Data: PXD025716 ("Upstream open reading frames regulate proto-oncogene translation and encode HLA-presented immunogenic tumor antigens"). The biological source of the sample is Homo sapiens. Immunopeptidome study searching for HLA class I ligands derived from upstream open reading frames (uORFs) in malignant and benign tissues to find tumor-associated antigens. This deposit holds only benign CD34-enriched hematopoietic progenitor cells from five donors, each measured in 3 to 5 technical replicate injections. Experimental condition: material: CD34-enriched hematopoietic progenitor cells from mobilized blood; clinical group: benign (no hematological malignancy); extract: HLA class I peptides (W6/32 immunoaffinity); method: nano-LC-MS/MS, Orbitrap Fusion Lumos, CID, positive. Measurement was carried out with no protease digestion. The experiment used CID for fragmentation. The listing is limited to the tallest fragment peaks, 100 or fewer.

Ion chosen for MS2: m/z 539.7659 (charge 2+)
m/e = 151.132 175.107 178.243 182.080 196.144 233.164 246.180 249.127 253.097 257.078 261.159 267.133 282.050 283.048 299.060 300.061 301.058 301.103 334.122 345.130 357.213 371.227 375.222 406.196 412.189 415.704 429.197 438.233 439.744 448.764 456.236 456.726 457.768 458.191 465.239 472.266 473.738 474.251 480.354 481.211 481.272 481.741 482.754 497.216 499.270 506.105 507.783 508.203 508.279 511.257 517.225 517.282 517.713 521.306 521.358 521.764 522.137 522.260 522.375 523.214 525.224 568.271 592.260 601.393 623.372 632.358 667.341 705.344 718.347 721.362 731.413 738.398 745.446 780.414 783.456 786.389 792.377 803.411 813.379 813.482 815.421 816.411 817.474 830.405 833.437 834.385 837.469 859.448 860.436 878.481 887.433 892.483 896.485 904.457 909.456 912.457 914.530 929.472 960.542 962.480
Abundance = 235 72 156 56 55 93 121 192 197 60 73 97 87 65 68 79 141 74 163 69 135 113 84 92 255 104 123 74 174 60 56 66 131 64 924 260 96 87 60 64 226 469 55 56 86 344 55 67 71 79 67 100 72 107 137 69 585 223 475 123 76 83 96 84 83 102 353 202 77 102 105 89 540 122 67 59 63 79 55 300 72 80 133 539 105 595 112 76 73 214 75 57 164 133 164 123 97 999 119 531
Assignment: QPDNIVYVM (confidence 98%)
Mods: none | Monoisotopic mass: 1077.5165 Da | Precursor error: +0.7 ppm | Explained intensity: 17% | Backbone bonds with an ion: 4 of 8 | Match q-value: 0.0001 | Protein's organism: Homo sapiens | Measured neutral mass: 1077.517 Da | Order not shown by the fragments: Q1-I5
Peak annotations:
ion	m/z
y2	249.127
y3	412.189
y4	511.257
b5	568.271
b6	667.341
y6-NH3	721.362
b7-NH3	813.379
b7	830.405
b8	929.472